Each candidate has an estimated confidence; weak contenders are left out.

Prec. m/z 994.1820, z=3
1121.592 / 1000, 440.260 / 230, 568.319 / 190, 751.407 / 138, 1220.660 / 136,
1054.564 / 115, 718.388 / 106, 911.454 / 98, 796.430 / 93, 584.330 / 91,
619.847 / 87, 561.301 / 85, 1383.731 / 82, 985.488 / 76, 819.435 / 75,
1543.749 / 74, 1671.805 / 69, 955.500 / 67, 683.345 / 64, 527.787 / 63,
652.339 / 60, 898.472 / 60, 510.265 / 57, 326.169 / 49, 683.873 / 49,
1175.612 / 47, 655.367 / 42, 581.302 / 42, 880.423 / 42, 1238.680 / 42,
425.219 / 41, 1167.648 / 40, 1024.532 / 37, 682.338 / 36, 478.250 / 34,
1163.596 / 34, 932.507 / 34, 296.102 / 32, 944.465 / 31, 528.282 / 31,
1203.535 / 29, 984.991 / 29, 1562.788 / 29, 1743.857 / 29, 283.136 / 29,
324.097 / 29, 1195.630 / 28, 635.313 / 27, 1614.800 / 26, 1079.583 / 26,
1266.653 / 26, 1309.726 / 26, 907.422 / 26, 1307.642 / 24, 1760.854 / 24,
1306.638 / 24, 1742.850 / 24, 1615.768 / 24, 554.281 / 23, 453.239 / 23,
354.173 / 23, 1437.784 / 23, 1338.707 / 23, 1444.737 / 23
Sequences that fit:
* GPQQVAAVFGVLAAGAC[Carbamidomethyl]YVPLDIDQPPAR, probability 98%
Elemental formula: C134H210N36O39S
Precursor mass error: -1.2 ppm
Matched intensity: 71%
Cleavages seen: 22 of 28
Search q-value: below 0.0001
From protein: Pyochelin synthetase PchE (pchE, G3XCV2)
Position in protein: 614-642
Organism: Pseudomonas aeruginosa
Identified fragments:
1121.592 / 1000 <y10>, 440.260 / 230 <y4>, 568.319 / 190 <y5>, 751.407 / 138 <b8>, 1220.660 / 136 <y11>,
1054.564 / 115 <b11>, 718.388 / 106 <none>, 911.454 / 98 <y8>, 796.430 / 93 <y7>, 584.330 / 91 <none>,
619.847 / 87 <none>, 561.301 / 85 <y10^2+>, 1383.731 / 82 <y12>, 985.488 / 76 <none>, 819.435 / 75 <none>,
1543.749 / 74 <y13>, 1671.805 / 69 <y15>, 955.500 / 67 <b10>, 683.345 / 64 <y6>, 527.787 / 63 <none>,
652.339 / 60 <b7>, 898.472 / 60 <b9>, 510.265 / 57 <b5>, 326.169 / 49 <internal-PLD>, 683.873 / 49 <none>,
1175.612 / 47 <none>, 655.367 / 42 <none>, 581.302 / 42 <b6>, 880.423 / 42 <none>, 1238.680 / 42 <b13>,
425.219 / 41 <none>, 1167.648 / 40 <b12>, 1024.532 / 37 <y9>, 682.338 / 36 <internal-PLDIDQ>, 478.250 / 34 <none>,
1163.596 / 34 <none>, 932.507 / 34 <none>, 296.102 / 32 <none>, 944.465 / 31 <none>, 528.282 / 31 <none>,
1203.535 / 29 <none>, 984.991 / 29 <none>, 1562.788 / 29 <none>, 1743.857 / 29 <b18-NH3>, 283.136 / 29 <b3>,
324.097 / 29 <none>, 1195.630 / 28 <none>, 635.313 / 27 <b7-NH3>, 1614.800 / 26 <y14>, 1079.583 / 26 <none>,
1266.653 / 26 <none>, 1309.726 / 26 <b14>, 907.422 / 26 <none>, 1307.642 / 24 <none>, 1760.854 / 24 <b18>,
1306.638 / 24 <none>, 1742.850 / 24 <y16>, 1615.768 / 24 <none>, 554.281 / 23 <internal-PLDID>, 453.239 / 23 <none>,
354.173 / 23 <internal-PQQ>, 1437.784 / 23 <b16>, 1338.707 / 23 <none>, 1444.737 / 23 <none>

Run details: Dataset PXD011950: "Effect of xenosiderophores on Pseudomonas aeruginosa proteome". Sample organism: Pseudomonas aeruginosa PAO1. Recorded for this sample: strain: PAO1; material: cell lysate; medium: iron-starvation medium. Digested with trypsin. Instrument of acquisition: Q Exactive.